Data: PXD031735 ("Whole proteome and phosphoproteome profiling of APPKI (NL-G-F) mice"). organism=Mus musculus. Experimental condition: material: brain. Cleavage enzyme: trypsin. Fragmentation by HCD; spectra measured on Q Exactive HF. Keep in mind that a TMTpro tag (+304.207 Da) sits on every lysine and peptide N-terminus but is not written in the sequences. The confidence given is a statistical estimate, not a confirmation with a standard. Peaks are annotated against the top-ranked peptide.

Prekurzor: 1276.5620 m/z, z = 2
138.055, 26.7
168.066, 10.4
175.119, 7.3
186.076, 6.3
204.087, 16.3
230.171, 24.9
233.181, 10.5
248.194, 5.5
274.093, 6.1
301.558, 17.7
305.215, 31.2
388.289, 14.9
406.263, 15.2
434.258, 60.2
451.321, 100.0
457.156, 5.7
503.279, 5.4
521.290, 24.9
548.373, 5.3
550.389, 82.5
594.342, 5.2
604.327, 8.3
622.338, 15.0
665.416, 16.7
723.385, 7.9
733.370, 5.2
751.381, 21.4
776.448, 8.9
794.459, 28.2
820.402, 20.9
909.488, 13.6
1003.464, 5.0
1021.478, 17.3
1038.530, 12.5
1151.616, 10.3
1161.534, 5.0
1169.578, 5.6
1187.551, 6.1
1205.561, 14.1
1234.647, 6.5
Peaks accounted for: 451.321 = y(1)+ +K | 550.389 = y(2)+ +V | 665.416 = y(3)+ +D | 794.459 = y(4)+ +E | 909.488 = y(5)+ +D | 1038.530 = y(6)+ +E | 1151.616 = y(7)+ +I | 434.258 = b(1)+ +E | 521.290 = b(2)+ +S | 622.338 = b(3)+ +T | 751.381 = b(4)+ +E | 776.448 = y(4)-H2O+ | 1234.647 = y(8)-H3PO4+ | 503.279 = b(2)-H2O+ | 604.327 = b(3)-H2O+ | 733.370 = b(4)-H2O+ | 820.402 = b(5)-H3PO4+ | 1021.478 = b(7)-H3PO4+ | 406.263 = a(1)+ | 594.342 = a(3)+ | 723.385 = a(4)+ | 305.215 = tag ion
Call: ESTES(+79.97)SNTT(+79.97)IEDEDVK
Certainty: 0.45
Next best: ESTESS(+79.97)NTT(+79.97)IEDEDVK (confidence 0.35); ESTESSNT(+79.97)T(+79.97)IEDEDVK (confidence 0.10); ESTES(+79.97)SNT(+79.97)TIEDEDVK (confidence 0.05)
Too few site-determining ions to place the modification firmly.
Protein: Calcium/calmodulin-dependent protein kinase type II subunit delta (Camk2d, Q6PHZ2)
Residues: 329-344